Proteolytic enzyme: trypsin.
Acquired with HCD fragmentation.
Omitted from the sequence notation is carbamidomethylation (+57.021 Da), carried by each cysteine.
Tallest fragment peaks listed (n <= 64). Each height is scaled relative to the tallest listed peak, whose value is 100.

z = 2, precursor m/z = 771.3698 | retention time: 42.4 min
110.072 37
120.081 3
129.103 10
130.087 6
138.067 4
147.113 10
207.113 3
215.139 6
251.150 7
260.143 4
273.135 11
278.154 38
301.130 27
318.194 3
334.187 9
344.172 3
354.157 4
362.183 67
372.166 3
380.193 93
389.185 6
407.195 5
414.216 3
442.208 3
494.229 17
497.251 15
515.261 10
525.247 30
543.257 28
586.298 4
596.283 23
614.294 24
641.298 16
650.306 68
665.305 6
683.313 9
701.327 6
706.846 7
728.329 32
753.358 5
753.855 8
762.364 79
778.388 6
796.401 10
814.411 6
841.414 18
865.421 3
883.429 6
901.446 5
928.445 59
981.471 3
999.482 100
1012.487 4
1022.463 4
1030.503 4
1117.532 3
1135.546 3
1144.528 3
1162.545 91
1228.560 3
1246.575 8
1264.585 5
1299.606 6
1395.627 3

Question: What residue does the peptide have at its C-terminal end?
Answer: Lysine, K.

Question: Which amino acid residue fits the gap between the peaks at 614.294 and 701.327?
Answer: Taking the difference yields 87.033, in agreement with serine (S), residue mass 87.032.

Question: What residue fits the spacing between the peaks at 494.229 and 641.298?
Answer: The gap amounts to 147.069; the matching residue is phenylalanine (F) at residue mass 147.068.

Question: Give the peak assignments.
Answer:
110.072	immonium H
120.081	immonium F
129.103	y1-H2O
130.087	y1-NH3
147.113	y1
215.139	a2
251.150	int(LH)
260.143	y2-H2O
273.135	int(HY-CO)
278.154	y2
301.130	int(HY)
362.183	b3-H2O
372.166	int(HYA)
380.193	b3
389.185	y3-H2O
407.195	y3
414.216	int(LHY)
494.229	y4
515.261	a4
525.247	b4-H2O
543.257	b4
586.298	a5
596.283	b5-H2O
614.294	b5
641.298	y5
650.306	y11++
683.313	b6-H2O
701.327	b6
706.846	y12++
728.329	y6
762.364	p-H2O++
796.401	b7-H2O
814.411	b7
841.414	y7
883.429	b8-H2O
901.446	b8
928.445	y8
981.471	y9-H2O
999.482	y9
1030.503	b9-H2O
1117.532	b10-H2O
1135.546	b10
1144.528	y10-H2O
1162.545	y10
1246.575	b11-H2O
1264.585	b11
1299.606	y11
1395.627	b12

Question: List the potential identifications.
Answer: ELHYASLSFSEMK
Conf.: 99%
Close rivals: none close

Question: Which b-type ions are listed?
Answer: b3, b4, b5, b6, b7, b8, b10, b11 and b12.

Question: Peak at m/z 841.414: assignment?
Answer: The ion y7 accounts for m/z 841.414: the last 7 residues (LSFSEMK), charge 1+.

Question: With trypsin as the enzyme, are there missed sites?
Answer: It has none.